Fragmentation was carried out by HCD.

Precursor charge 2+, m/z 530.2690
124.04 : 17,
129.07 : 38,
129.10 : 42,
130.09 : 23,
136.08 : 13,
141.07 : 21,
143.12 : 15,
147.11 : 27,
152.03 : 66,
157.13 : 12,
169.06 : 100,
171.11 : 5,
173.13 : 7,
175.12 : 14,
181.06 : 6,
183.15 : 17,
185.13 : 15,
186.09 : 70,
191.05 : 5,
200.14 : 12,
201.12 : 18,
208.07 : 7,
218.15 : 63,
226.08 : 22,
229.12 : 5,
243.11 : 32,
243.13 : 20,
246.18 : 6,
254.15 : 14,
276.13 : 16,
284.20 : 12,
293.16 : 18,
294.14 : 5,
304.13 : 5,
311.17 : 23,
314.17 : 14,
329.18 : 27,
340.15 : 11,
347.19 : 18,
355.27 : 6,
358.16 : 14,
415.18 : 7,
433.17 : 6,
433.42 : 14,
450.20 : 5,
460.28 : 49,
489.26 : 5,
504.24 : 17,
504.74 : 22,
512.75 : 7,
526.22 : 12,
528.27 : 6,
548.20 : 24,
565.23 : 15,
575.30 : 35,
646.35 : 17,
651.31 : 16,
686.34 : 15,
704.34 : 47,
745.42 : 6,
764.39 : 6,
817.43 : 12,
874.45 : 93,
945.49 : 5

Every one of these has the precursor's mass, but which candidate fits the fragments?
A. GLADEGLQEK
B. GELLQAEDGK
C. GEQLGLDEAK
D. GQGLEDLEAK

D, peptide GQGLEDLEAK. Matches (b and y ions) = 2 for A, 1 for B, 5 for C and 10 for D.

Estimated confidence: confident, 99%
Fragment assignments: y1-H2O 129.10 | y1-NH3 130.09 | int. GL-CO 143.12 | y1 147.11 | b2-NH3 169.06 | int. GL 171.11 | b2 186.09 | y2-H2O 200.14 | y2-NH3 201.12 | y2 218.15 | b3-NH3 226.08 | int. DL 229.12 | b3 243.11 | int. LE 243.13 | int. LEA 314.17 | y3-H2O 329.18 | int. LED-H2O 340.15 | y3 347.19 | int. LED 358.16 | int. GLED 415.18 | y4 460.28 | y5 575.30 | y6-H2O 686.34 | y6 704.34 | y7 817.43 | y8 874.45